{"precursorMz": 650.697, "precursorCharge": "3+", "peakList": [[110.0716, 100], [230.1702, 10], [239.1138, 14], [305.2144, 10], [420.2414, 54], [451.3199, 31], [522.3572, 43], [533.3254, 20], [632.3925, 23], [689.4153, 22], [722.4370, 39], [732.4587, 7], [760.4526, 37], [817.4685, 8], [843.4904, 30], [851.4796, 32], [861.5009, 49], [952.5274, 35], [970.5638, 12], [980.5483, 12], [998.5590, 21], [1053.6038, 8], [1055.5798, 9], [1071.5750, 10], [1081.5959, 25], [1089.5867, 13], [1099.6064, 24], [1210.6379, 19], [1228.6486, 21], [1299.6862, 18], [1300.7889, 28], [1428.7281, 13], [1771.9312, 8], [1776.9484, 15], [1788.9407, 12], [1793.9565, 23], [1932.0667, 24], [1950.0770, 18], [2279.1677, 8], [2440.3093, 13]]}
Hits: {"[+304.2071]-N[+0.9840]LVGATHTEAEAK[+304.2071]": "confident"}
Elemental formula: C72[13C]14H142N18[15N]4O28
Matched intensity: 82%
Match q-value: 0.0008
Stretches of unproven order: none
Fragment ions: y1 at 451.32, y2 at 522.36, y4 at 722.44, y5 at 851.48, y6 at 952.53, y7 at 1089.59, b1 at 420.24, b2 at 533.33, b3 at 632.39, b4 at 689.42, b5 at 760.45, b6 at 861.50, b7 at 998.56, b8 at 1099.61, b9 at 1228.65, b10 at 1299.69, b11 at 1428.73, y7-H2O at 1071.58, b6-H2O at 843.49, b7-H2O at 980.55, b8-H2O at 1081.60, b9-H2O at 1210.64, a5 at 732.46, a7 at 970.56, prec at 1950.08, internal TH at 239.11, immonium H at 110.07, cleaved tag at 305.21

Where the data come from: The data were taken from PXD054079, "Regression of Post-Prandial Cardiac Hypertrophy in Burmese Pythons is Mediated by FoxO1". The material is from Python bivittatus. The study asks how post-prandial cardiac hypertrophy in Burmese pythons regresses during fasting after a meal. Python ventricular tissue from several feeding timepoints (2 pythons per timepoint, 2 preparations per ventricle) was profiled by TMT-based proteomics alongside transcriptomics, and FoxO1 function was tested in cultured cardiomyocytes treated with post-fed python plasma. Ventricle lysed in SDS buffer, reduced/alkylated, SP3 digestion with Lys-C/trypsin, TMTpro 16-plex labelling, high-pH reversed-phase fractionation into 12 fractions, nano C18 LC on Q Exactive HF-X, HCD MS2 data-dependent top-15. Sample conditions: material: heart ventricle tissue; mixed: pooled feeding timepoints (TMT multiplex). The proteins had been digested by trypsin. Instrument = Q Exactive HF-X. Multiply charged fragments may be listed at their singly charged m/z, since the data were charge-deconvoluted.